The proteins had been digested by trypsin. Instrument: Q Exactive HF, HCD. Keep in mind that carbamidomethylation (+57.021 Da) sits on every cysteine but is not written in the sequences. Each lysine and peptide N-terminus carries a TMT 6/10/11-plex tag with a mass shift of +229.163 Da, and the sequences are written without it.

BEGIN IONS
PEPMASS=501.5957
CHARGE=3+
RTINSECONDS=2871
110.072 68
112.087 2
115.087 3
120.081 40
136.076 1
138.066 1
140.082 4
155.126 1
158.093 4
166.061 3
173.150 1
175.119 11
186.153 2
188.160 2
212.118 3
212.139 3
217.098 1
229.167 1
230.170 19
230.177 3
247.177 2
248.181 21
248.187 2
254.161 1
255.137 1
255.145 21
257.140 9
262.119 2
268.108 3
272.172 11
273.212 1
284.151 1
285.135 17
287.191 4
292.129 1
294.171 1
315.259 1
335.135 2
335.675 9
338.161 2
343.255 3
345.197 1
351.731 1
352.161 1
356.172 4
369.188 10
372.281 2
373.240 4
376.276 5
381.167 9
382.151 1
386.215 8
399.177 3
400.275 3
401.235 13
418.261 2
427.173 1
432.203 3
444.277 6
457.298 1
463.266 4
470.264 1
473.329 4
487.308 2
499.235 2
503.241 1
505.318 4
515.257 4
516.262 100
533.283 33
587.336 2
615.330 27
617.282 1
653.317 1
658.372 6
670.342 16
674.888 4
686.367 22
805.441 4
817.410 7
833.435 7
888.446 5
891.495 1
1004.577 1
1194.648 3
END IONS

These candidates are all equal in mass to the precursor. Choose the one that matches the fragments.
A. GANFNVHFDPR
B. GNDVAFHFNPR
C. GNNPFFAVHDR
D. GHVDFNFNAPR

The answer is B, GNDVAFHFNPR.

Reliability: near certain
Peak identities:
110.07	imm(H)
112.09	imm(R-NH3)
120.08	imm(F)
158.09	y1-NH3
175.12	y1
230.17	whole tag
254.16	y2-H2O
255.15	y2-NH3
257.14	internal-FH-CO
262.12	internal-FN
272.17	y2
285.14	internal-FH
287.19	b1
335.68	y5++
356.17	internal-AFH
369.19	y3-NH3
373.24	a2
386.22	y3
399.18	internal-HFN
401.24	b2
432.20	internal-FHF
499.24	b3-NH3
503.24	internal-AFHF
516.26	b3
533.28	y4
587.34	a4
615.33	b4
653.32	y5-NH3
658.37	a5
670.34	y5
686.37	b5
805.44	a6
817.41	y6
833.44	b6
888.45	y7